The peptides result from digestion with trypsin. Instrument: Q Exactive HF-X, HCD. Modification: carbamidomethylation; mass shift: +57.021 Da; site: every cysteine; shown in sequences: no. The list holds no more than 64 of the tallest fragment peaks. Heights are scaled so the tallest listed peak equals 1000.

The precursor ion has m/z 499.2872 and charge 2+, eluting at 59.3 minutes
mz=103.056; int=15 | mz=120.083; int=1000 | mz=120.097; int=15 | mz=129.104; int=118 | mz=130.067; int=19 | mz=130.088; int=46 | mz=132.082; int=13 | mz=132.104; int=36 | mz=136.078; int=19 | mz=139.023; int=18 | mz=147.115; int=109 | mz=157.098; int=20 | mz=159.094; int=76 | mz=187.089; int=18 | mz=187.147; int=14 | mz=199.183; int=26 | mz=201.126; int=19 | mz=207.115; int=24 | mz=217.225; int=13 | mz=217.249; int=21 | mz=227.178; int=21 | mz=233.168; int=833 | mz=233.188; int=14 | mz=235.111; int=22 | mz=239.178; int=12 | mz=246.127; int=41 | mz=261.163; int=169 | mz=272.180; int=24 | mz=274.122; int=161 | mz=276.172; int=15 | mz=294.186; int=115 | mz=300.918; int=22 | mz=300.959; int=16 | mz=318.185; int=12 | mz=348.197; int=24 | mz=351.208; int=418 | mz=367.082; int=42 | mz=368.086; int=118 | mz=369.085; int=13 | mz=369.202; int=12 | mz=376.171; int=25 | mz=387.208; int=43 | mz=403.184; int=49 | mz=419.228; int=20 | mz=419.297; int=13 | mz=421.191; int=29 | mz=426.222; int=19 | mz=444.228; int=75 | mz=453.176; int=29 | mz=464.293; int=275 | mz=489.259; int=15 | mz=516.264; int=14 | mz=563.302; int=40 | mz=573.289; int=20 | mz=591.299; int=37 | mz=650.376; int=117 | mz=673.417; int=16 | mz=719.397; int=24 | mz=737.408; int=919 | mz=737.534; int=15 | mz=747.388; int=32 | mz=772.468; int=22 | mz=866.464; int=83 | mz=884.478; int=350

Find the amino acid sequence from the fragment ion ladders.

The neutral mass is 996.560 Da for the 2+ precursor at m/z 499.2872.

y ions in order from the C-terminus, measured from water plus a proton (19.018):
y1 147.115: +128.097 = K
y2 294.186: +147.071 = F
y3 351.208: +57.022 = G
y4 464.293: +113.085 = L/I
y5 650.376: +186.083 = W
y6 737.408: +87.032 = S
y7 884.478: +147.070 = F
How far from the last y ion to MH+? 113.09 = L/I

b series, reading in from the N-terminus, initial value a proton (1.007):
b2 261.163: +260.156 = a gap that fits F + L/I (order open)
b3 348.197: +87.034 = S

Peptide matched to the spectrum: LFSWIGFK, computed mass 996.543 Da. The masses do not tell L from I, so that choice is not read from the ladders.

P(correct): 0.99
Ion assignments:
120.083	imm(F)
129.104	y(1)-H2O
130.088	y(1)-NH3
147.115	y(1)
159.094	imm(W)
207.115	int(FS-CO)
233.168	a(2)
235.111	int(FS)
246.127	int(SW-CO)
261.163	b(2)
274.122	int(SW)
276.172	y(2)-H2O
294.186	y(2)
318.185	int(IGF)
348.197	b(3)
351.208	y(3)
387.208	int(SWI)
403.184	int(FSW-H2O)
421.191	int(FSW)
444.228	int(SWIG)
464.293	y(4)
516.264	b(4)-H2O
650.376	y(5)
719.397	y(6)-H2O
737.408	y(6)
866.464	y(7)-H2O
884.478	y(7)